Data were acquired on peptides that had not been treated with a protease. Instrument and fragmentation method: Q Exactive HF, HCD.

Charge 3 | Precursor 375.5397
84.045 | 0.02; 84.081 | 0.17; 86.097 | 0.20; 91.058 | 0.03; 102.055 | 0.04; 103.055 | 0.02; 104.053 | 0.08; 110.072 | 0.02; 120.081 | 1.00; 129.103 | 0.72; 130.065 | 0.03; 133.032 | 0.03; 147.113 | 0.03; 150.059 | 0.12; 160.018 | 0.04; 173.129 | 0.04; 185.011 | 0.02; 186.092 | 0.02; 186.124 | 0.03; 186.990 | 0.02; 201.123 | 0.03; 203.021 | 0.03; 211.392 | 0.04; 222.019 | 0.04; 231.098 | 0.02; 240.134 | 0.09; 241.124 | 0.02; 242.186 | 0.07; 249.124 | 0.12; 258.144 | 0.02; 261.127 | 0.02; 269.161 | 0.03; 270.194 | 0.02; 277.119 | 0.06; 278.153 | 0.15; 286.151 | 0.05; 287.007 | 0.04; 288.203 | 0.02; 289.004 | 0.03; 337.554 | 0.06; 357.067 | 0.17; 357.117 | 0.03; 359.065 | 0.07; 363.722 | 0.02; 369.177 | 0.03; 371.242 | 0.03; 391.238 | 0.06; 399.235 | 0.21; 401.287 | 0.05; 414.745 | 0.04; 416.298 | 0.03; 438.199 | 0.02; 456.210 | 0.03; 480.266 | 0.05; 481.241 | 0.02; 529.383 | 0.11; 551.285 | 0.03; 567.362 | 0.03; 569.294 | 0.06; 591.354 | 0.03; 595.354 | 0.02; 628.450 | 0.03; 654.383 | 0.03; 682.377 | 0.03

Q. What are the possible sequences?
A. FEEKSIIKM, confident

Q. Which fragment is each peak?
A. 150.059 is y1, 278.153 is y2, 391.238 is y3, 591.354 is y5, 277.119 is b2, 261.127 is y2-NH3, 480.266 is y8-H2O^2, 249.124 is a2, 84.045 is imm. E-H2O, 84.081 is imm. K-NH3, 86.097 is imm. L/I, 102.055 is imm. E, 104.053 is imm. M, 120.081 is imm. F

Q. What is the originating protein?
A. Sterol carrier protein 2 (SCP2, P22307), residues 267 to 275.